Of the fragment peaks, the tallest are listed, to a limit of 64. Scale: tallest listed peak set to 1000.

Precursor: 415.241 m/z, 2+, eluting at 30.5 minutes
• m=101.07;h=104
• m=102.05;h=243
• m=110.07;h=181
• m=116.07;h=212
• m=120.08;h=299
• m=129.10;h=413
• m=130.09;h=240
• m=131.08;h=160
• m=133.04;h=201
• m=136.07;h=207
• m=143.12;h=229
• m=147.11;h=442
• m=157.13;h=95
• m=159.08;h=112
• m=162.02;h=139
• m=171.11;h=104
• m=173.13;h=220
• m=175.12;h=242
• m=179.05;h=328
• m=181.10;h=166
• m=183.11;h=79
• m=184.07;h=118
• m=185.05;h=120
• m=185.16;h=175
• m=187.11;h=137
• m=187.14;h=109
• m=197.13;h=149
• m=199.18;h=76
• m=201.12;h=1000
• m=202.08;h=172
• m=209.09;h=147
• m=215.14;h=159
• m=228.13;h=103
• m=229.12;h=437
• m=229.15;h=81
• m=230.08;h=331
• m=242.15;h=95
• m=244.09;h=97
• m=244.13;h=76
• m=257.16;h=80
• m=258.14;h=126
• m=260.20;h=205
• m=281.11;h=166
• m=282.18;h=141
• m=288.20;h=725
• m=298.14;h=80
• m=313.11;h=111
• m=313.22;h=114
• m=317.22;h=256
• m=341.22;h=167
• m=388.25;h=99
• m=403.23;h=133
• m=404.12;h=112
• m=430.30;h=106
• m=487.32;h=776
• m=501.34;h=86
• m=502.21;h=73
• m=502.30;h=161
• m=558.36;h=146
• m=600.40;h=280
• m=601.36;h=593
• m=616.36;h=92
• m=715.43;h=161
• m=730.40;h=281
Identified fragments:
m/z 487.32: y5+
m/z 147.11: y1+
m/z 129.10: y1-H2O+
m/z 230.08: b2+
m/z 600.40: y6+
m/z 317.22: y3+
m/z 130.09: y1-NH3+
m/z 260.20: y2+
m/z 202.08: a2+
m/z 341.22: internal-IGLG
m/z 715.43: y7+
m/z 430.30: y4+
m/z 228.13: internal-GLG
Potential peptides: {"NDIGLGIK": "very high"}
Modifications: none | Molecular formula: C36H64N10O12 | Calculated monoisotopic mass: 828.4705 Da | Explained intensity: 28%

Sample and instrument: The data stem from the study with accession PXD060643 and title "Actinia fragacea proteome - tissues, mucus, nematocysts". The sample under study is from Actinia fragacea. Experimental condition: extract: SDT buffer protein extract, trypsin digest. Protease: trypsin. These are HCD spectra acquired on Q Exactive HF.